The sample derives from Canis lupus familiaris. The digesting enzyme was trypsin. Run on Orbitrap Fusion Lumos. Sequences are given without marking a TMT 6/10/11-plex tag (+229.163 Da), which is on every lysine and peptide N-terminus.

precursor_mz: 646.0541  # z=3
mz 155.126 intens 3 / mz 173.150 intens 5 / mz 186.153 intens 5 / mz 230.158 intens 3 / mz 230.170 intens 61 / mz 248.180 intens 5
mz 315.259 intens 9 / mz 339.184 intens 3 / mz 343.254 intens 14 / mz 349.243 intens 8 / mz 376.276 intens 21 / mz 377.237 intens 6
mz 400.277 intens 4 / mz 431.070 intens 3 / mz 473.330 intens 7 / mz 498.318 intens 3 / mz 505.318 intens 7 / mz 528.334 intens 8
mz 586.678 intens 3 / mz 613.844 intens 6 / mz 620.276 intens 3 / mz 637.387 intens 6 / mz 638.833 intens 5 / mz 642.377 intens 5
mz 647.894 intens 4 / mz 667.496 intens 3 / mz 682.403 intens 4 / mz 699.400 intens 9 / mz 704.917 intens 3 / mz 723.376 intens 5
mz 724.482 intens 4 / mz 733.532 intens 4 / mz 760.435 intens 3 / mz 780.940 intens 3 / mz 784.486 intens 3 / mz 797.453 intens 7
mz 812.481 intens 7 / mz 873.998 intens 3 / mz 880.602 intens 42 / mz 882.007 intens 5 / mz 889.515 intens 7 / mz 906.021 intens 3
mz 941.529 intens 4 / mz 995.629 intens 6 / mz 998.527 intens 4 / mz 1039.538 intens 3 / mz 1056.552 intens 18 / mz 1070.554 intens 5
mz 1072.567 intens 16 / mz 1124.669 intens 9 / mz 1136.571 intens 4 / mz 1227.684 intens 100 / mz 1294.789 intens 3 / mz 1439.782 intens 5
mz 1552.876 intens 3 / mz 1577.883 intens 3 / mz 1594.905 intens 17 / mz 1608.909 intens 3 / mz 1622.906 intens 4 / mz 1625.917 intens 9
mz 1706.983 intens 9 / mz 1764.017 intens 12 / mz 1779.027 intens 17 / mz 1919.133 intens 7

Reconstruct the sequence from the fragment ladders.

Precursor m/z = 646.0541, charge = 3+, neutral mass = 1935.140 Da.

From a start of water plus a proton (19.018), the y ions read from the C-terminal end:
y1 376.276: +357.258 = K(+229.16)
y2 733.532: +357.256 = K(+229.16)
y3 880.602: +147.070 = F
y4 995.629: +115.027 = D
y5 1124.669: +129.040 = E
y7 1294.789: +170.120 = a gap that fits A + V, or G + L/I (order open)
Between the last y ion and the whole peptide (MH+): 641.36 = a stretch that the mass alone does not identify

b series from the N-terminal end, starting value H+ (1.007):
b1 343.254: +342.247 = L/I with the terminal +229.16
b2 400.277: +57.023 = G
b3 528.334: +128.057 = Q
b4 642.377: +114.043 = N
b5 699.400: +57.023 = G
b6 812.481: +113.081 = L/I
b7 941.529: +129.048 = E
b8 1056.552: +115.023 = D
The whole peptide (MH+ - H2O) lies 861.59 above the last b ion, matching a stretch that the mass alone does not identify

Matched peptide: LGQNGIEDFKK. Calculated mass: 1935.140 Da. Telling L from I takes more than these masses.

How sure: very high, 99%
Marked peaks: y1 = 376.276, y2 = 733.532, y3 = 880.602, y4 = 995.629, y4 2+ = 498.318, y5 = 1124.669, y7 = 1294.789, y7 2+ = 647.894, y8 2+ = 704.917, y10 2+ = 797.453, b1 = 343.254, b2 = 400.277, b3 = 528.334, b4 = 642.377, b5 = 699.400, b6 = 812.481, b7 = 941.529, b8 = 1056.552, b10 2+ = 780.940, y9-NH3 2+ = 760.435, a1 = 315.259, a6 = 784.486, whole tag = 230.170